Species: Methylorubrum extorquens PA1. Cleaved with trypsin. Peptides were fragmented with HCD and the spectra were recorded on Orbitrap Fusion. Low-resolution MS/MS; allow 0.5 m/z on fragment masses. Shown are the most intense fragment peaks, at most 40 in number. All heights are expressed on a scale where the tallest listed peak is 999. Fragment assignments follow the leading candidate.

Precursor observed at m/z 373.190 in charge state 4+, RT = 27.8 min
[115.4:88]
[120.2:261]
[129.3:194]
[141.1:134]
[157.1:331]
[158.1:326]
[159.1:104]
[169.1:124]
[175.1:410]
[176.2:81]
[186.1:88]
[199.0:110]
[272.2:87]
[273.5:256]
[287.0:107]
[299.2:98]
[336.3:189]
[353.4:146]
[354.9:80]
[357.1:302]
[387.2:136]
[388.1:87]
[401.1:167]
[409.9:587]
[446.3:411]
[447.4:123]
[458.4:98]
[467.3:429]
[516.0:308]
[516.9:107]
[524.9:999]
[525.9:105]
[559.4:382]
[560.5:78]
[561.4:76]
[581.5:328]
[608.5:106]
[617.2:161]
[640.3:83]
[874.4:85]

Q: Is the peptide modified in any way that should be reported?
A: No, none to report.

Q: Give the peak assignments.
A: 120.2: imm(F), 157.1: y1-H2O, 169.1: b2-H2O, 175.1: y1, 272.2: y2-H2O or y4++, 336.3: y5++, 387.2: y3, 409.9: y6++, 458.4: y7-H2O++, 467.3: y7++, 524.9: y8++, 581.5: y9++, 617.2: y10++

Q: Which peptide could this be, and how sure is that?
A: EGAAIDDFKRPDR
Reliability: confident

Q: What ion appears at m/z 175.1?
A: m/z 175.1: y1, the last residue (R), charge 1+.